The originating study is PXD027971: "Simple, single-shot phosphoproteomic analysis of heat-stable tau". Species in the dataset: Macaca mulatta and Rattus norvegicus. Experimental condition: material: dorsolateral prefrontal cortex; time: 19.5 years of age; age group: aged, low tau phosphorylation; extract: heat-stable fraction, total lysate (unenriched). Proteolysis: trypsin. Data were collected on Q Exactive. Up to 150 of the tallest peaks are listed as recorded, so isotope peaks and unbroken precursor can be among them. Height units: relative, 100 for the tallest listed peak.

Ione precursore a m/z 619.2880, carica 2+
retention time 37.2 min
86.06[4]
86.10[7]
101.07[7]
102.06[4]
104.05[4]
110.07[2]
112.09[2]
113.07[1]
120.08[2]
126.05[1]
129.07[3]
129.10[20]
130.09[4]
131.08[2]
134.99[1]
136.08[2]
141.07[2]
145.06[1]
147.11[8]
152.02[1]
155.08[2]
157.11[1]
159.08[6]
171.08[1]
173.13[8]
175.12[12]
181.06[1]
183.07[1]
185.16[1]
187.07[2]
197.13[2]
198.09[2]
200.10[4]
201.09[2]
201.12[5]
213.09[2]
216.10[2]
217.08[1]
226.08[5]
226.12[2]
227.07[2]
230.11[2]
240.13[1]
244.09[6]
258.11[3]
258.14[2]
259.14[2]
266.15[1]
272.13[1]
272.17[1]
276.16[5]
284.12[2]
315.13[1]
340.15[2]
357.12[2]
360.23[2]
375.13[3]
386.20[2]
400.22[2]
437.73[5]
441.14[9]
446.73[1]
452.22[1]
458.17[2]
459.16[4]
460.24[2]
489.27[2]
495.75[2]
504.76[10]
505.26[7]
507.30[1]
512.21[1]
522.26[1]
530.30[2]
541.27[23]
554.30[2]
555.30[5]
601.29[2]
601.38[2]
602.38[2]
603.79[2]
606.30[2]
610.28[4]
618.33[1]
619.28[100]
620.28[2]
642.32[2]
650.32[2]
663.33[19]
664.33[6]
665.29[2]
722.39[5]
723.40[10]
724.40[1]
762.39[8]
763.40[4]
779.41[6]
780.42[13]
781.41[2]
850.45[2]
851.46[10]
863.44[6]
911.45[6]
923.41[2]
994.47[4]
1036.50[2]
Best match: QDMTVGTTQEK, probability 99%
Matched intensity: 27%; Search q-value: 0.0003; Stretches of unproven order: Q1-D2, T7-Q9
Annotation:
101.07,a1
102.06,imm E
104.05,imm M
129.10,y1-H2O
130.09,y1-NH3
147.11,y1
216.10,a2
226.08,b2-H2O
227.07,b2-NH3
244.09,b2
258.14,y2-H2O
276.16,y2
357.12,b3-H2O
375.13,b3
386.20,y3-H2O
458.17,b4-H2O
459.16,b4-NH3
606.30,y5
610.28,p-H2O^2
663.33,y6
664.33,y6 13C
762.39,y7
763.40,y7 13C
863.44,y8
994.47,y9